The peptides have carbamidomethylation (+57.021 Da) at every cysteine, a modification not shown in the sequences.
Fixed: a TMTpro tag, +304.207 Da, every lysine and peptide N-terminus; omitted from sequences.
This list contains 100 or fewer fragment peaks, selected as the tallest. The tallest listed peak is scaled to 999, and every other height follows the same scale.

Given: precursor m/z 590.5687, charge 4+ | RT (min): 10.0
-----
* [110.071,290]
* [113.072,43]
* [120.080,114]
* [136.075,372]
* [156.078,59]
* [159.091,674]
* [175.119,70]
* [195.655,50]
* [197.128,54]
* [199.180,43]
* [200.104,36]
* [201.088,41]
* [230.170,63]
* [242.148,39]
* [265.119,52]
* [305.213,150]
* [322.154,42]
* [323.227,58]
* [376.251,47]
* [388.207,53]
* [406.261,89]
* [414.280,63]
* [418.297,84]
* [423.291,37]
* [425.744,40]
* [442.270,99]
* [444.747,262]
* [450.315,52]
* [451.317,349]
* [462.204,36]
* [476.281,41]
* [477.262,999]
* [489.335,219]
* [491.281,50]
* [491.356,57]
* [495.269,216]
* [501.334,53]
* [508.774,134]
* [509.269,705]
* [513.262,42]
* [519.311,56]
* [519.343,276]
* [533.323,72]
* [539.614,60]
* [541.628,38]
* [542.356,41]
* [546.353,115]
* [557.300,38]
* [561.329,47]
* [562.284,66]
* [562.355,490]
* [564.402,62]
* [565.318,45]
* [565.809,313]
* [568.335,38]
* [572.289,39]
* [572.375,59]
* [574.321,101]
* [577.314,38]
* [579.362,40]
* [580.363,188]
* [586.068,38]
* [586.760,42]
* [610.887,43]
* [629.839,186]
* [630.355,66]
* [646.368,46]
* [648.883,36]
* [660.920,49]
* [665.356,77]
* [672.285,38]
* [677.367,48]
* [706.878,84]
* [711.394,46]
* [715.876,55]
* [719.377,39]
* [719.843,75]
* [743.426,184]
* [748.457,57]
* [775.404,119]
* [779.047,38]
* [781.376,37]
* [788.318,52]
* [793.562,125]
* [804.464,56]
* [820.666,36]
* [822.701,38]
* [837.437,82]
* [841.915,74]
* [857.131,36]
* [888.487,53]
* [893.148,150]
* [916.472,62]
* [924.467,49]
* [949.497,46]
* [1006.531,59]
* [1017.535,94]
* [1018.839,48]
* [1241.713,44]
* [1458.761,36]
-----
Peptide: HFGELEIQATWYEK
Chance of being right: 99%
Elemental formula: C98[13C]14H165N21[15N]4O30
Theoretical neutral mass: 2358.2505 Da
Precursor error: -2.0 ppm
Share of listed intensity explained: 48%
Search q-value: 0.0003
Protein match: Serine/threonine-protein kinase mTOR (MTOR, P42345)
Taxon: Homo sapiens
Neutral mass: 2358.246 Da
Peak assignments: 451.32 y1 | 580.36 y2 | 743.43 y3 | 442.27 b1 | 646.37 b3 | 775.40 b4 | 388.21 b4²⁺ | 888.49 b5 | 444.75 b5²⁺ | 1017.54 b6 | 509.27 b6²⁺ | 565.81 b7²⁺ | 629.84 b8²⁺ | 665.36 b9²⁺ | 715.88 b10²⁺ | 562.36 y2-H2O | 706.88 b10-H2O²⁺ | 414.28 a1 | 586.07 precursor-H2O⁴⁺ | 200.10 int(QA) | 242.15 int(IQ) | 110.07 Imm-H | 120.08 Imm-F | 136.08 Imm-Y | 159.09 Imm-W | 305.21 intact tag

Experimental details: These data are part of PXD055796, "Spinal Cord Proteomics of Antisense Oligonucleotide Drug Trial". The sample is from Homo sapiens. Recorded for this sample: run type: fraction series; material: spinal cord tissue; extract: high-pH reversed-phase peptide fraction; fraction: 87. The proteins were cleaved with trypsin. Instrument = Orbitrap Astral; fragmentation = HCD.